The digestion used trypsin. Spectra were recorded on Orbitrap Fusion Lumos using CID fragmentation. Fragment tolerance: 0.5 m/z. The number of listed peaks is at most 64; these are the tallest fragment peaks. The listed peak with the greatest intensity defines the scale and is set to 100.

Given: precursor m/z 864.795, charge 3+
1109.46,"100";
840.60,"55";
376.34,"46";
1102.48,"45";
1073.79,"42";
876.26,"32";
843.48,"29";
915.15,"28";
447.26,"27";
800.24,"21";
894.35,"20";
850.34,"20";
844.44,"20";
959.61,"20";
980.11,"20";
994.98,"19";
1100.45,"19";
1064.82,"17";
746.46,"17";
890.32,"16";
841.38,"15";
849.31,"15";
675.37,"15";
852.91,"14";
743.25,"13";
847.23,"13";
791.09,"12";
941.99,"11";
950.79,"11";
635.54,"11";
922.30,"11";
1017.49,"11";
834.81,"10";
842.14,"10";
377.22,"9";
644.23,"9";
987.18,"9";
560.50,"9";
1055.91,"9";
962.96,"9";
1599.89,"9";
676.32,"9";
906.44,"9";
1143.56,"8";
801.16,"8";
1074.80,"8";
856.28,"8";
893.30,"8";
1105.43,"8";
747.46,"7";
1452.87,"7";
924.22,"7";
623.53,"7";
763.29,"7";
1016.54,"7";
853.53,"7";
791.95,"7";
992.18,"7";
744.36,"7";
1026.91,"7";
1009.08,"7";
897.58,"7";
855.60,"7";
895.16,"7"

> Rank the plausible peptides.
(+229.16)-NGSGVVFGQTSSTFTFADLAK(+229.16) [0.99]

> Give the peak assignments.
376.34 (y1); 377.22 (y1 13C); 447.26 (y2); 560.50 (y3); 623.53 (b11-H2O(2+)); 644.23 (b5); 675.37 (y4); 676.32 (y4 13C); 743.25 (b6); 744.36 (b6 13C); 746.46 (y5); 747.46 (y5 13C); 791.09 (b14-H2O(2+)); 800.24 (b14(2+)); 850.34 (b15(2+)); 890.32 (b7); 893.30 (y6); 915.15 (b16-H2O(2+)); 924.22 (b16(2+)); 959.61 (b17(2+)); 1017.49 (b18(2+)); 1073.79 (b19(2+)); 1109.46 (b20(2+))

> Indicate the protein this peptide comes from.
E3 SUMO-protein ligase RanBP2 (Ranbp2, Q9ERU9), residues 1769 to 1789.

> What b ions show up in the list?
b5, b6, b7, b14, b15, b16, b17, b18, b19 and b20.

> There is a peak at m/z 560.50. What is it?
The m/z 560.50 peak is y3, meaning the last 3 residues (LAK), charge 1+.